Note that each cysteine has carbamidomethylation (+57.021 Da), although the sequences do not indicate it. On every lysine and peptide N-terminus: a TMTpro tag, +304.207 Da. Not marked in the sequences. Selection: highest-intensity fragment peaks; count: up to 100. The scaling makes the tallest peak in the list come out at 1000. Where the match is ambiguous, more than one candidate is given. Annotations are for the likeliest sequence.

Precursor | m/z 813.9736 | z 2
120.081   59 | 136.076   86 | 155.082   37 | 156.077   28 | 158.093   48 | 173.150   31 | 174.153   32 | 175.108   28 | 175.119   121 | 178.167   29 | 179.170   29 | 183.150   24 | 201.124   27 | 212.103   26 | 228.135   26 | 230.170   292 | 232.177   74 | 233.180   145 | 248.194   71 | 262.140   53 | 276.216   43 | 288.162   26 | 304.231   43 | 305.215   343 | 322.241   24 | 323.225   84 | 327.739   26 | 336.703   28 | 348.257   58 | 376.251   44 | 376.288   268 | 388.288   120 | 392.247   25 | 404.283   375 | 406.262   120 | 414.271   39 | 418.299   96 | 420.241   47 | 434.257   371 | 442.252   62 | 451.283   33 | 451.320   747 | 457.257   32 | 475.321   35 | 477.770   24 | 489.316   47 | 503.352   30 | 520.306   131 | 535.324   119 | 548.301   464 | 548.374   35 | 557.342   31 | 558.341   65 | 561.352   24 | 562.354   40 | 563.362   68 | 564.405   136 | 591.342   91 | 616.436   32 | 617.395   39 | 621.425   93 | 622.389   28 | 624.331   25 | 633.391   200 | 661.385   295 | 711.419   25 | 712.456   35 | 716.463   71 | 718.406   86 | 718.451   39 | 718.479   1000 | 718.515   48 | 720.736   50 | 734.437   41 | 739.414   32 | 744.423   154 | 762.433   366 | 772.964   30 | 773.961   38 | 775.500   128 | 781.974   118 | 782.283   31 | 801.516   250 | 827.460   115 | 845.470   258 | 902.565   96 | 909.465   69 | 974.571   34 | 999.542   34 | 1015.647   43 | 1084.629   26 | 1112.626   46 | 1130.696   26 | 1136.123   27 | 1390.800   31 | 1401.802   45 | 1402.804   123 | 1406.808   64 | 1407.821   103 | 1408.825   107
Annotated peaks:
451.320: y1 +K
564.405: y2 +L
621.425: y3 +G
718.479: y4 +P
434.257: b1 +E
548.301: b2 +N
661.385: b3 +L
762.433: b4 +T
909.465: b5 +M[Oxidation]
801.516: y5-CH4SO
902.565: y6-CH4SO
1015.647: y7-CH4SO
744.423: b4-H2O
845.470: b5-CH4SO
999.542: b7-CH4SO
1112.626: b8-CH4SO
406.262: a1
520.306: a2
633.391: a3
734.437: a4
781.974: p-CH4SO(2+)
155.082: PG internal
228.135: NL internal
305.215: whole tag
Best hit: ENLTM[Oxidation]PGLK
Match confidence: near certain
Modified residues: oxidation on M5 | Calculated monoisotopic mass: 1625.9308 Da | Precursor error: +1.2 ppm | Matched intensity: 54% | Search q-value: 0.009 | Precursor neutral mass: 1625.933 Da

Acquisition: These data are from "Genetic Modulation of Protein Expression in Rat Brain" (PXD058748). Taxon: Rattus norvegicus. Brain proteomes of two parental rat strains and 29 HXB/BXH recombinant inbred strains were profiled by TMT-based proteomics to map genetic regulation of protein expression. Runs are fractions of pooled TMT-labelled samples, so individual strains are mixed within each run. The digesting enzyme was trypsin. Instrument = Orbitrap Fusion; fragmentation = HCD.